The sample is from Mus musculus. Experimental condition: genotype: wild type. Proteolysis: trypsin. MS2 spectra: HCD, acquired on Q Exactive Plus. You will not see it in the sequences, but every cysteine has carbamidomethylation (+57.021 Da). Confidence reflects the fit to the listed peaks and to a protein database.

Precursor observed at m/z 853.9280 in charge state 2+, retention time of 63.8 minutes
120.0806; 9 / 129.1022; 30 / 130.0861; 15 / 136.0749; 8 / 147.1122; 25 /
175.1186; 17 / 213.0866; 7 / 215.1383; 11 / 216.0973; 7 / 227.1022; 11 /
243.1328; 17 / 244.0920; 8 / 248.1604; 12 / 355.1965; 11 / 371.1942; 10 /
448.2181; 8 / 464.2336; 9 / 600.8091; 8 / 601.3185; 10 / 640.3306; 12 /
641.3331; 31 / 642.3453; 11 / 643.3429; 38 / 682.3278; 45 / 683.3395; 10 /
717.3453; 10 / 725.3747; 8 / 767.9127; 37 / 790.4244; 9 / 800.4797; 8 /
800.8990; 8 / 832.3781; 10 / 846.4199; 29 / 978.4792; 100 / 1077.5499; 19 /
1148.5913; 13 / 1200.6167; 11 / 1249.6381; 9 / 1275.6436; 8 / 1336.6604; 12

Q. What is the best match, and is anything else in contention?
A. LEQSTAVPAQPHWDK - almost certain

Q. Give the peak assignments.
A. y8 978.4792 | y5 682.3278 | y1-H2O 129.1022 | y1 147.1122 | y9 1077.5499 | b2 243.1328 | y1-NH3 130.0861 | y10 1148.5913 | y12 1336.6604 | a2 215.1383 | b3 371.1942 | internal PAQPHW 717.3453 | y11 1249.6381 | y3 448.2181 | internal QS 216.0973

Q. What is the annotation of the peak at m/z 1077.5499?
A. The peak at m/z 1077.5499 is assigned to y9, which represents the last 9 residues (VPAQPHWDK), charge 1+.

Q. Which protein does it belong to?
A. Presequence protease, mitochondrial (Pitrm1, Q8K411), residues 291 to 305.

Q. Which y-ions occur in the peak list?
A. y1, y3, y5, y8, y9, y10, y11 and y12.

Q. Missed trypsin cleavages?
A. None.